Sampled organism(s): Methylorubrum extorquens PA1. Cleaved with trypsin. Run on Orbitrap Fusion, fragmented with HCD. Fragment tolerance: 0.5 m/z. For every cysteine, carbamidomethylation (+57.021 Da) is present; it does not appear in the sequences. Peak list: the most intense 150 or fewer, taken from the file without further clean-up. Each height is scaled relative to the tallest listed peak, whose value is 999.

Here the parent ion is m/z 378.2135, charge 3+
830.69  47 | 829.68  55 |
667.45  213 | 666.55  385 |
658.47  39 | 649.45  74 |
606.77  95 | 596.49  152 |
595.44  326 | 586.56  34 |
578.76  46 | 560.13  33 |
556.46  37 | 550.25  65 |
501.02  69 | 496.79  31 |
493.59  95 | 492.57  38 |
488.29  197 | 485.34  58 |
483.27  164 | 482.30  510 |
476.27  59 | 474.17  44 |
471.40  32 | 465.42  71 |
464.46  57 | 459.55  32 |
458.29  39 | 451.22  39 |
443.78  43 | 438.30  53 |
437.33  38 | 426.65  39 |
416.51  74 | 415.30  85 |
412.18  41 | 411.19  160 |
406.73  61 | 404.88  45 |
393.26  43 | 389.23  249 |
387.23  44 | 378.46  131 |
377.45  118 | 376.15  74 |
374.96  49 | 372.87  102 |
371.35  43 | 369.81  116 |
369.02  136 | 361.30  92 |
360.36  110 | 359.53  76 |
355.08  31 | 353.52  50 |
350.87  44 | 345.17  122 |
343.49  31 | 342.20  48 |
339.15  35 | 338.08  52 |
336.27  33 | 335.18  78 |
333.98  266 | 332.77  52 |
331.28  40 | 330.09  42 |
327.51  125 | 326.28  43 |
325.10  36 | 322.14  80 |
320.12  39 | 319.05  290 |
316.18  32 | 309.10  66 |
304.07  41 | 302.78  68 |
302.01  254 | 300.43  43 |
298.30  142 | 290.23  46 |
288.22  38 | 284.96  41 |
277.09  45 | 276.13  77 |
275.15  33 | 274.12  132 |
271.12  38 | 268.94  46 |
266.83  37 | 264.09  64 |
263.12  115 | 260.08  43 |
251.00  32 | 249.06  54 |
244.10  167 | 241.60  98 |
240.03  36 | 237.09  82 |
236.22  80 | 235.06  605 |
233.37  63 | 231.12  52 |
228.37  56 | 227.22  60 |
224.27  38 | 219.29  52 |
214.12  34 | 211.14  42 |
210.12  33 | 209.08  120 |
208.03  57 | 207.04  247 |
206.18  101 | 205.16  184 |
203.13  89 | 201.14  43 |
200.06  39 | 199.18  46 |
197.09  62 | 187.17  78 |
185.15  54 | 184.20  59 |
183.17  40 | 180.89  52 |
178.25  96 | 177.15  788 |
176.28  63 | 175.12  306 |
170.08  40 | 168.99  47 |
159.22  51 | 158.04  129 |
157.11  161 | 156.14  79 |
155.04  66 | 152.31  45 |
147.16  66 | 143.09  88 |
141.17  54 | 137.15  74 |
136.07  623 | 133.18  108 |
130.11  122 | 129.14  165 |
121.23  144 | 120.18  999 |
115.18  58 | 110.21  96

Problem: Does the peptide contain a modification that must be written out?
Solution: None to report.

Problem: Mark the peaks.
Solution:
ion	m/z
Imm-H	110.21
Imm-F	120.18
Imm-Y	136.07
y1-H2O	157.11
y1	175.12
a2	177.15
b2	205.16
y2	274.12
y5++	298.30
y6++	333.98
y3	411.19
y3 iso1	412.18
y7++	415.30
y4	482.30
y4 iso1	483.27
y5	595.44
y5 iso1	596.49
y6	666.55
y6 iso1	667.45

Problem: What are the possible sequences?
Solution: {"GFVYAIAHVR": 0.99}

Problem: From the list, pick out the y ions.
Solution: y1, y2, y3, y4, y5, y6 and y7.